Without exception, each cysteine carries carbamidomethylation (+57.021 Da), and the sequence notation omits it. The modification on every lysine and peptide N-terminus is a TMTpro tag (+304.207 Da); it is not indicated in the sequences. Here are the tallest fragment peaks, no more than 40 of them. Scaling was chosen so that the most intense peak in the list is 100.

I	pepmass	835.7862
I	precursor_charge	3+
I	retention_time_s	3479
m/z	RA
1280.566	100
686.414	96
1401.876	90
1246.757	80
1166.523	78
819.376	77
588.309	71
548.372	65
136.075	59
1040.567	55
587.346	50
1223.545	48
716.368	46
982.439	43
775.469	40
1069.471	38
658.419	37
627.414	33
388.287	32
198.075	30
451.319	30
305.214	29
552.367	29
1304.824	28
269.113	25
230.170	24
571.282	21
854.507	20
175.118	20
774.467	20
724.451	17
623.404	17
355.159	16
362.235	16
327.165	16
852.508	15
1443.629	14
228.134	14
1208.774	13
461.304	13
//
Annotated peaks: 305.214 [intact tag]; 327.165 [internal-PTQ]; 355.159 [internal-PAGE]; 362.235 [b1]; 451.319 [y1]; 552.367 [y2]; 587.346 [b3]; 623.404 [y3]; 658.419 [a4]; 686.414 [b4]; 724.451 [y4]; 852.508 [y6]; 854.507 [b6]; 1040.567 [b8]
Likeliest peptide: GPQVPAGEPTQEASGATATK
Est. probability: 99%
Mods: only the fixed ones; Chemical formula: C95[13C]14H179N25[15N]4O37; Calculated monoisotopic mass: 2504.3368 Da; Explained intensity: 28%; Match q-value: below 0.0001

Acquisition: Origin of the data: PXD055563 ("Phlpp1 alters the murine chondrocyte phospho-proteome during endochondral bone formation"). Sample source (organism): Mus musculus. Sample details: material: chondrocytes; extract: total protein (unenriched); fraction: 09. The digestion used trypsin. The mass spectrometer used for acquisition was Orbitrap Fusion Lumos.